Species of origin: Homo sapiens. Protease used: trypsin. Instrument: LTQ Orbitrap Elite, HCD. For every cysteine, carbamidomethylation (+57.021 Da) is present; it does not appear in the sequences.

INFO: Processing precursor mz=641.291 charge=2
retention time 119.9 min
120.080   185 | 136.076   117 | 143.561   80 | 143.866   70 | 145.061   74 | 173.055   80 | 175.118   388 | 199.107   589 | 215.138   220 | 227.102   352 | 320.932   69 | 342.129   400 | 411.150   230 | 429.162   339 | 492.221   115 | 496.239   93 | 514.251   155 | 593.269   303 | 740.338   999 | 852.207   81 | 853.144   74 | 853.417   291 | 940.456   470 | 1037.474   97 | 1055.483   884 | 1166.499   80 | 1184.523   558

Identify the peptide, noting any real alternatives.
PEDSIFTMADR
Probability: 0.99

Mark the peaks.
120.080: imm F, 175.118: y1, 199.107: a2, 227.102: b2, 342.129: b3, 411.150: b4-H2O, 429.162: b4, 492.221: y4, 593.269: y5, 740.338: y6, 853.417: y7, 940.456: y8, 1037.474: y9-H2O, 1055.483: y9, 1166.499: y10-H2O, 1184.523: y10

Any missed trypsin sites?
It has none.

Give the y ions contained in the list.
y1, y4, y5, y6, y7, y8, y9 and y10.

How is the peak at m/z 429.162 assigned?
It is b4 at m/z 429.162: the first 4 residues (PEDS), charge 1+.